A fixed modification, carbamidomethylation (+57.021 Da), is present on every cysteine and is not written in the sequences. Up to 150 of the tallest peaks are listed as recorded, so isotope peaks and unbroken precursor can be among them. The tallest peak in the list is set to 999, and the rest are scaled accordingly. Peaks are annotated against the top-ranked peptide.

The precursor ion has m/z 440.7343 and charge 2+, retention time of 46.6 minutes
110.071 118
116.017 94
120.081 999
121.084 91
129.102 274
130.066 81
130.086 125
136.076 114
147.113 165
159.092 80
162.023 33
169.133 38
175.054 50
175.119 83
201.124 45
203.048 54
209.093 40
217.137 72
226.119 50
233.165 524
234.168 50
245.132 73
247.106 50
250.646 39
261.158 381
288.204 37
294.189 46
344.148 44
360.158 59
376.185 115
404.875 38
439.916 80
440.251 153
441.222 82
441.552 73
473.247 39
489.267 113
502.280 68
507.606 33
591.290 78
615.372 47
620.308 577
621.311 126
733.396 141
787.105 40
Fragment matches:
* 147.11 = y1
* 376.19 = y3
* 489.27 = y4
* 733.40 = y6
* 261.16 = b2
* 620.31 = b5
* 129.10 = y1-H2O
* 130.09 = y1-NH3
* 233.17 = a2
* 217.14 = internal LM-CO
* 245.13 = internal LM
* 360.16 = internal MLD
* 120.08 = immonium F
* 121.08 = immonium F M+1
* 234.17 = a2 M+1
* 621.31 = b5 M+1
Likeliest peptide: FLMLDNK 0.99
Formula: C40H65N9O11S | Calculated monoisotopic mass: 879.4524 Da | Matched intensity: 68% | Cleavages seen: 6 of 6 | Protein match: Signal transducer and activator of transcription 1 (Stat1, P42225) | Position in protein: 203-209 | Taxon: Mus musculus | Precursor neutral mass: 879.454 Da | Specificity: one end was not made by the enzyme | Order not shown by the fragments: none

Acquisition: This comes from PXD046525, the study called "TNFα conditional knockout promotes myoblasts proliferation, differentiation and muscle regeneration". Taxonomy: Mus musculus. Experimental condition: material: primary myoblasts; genotype: floxed control (Tnf flox); time: 2 days differentiation; extract: cytoplasmic protein fraction. Digestion of the proteins employed trypsin. MS/MS on Orbitrap Exploris 480, fragmentation by HCD.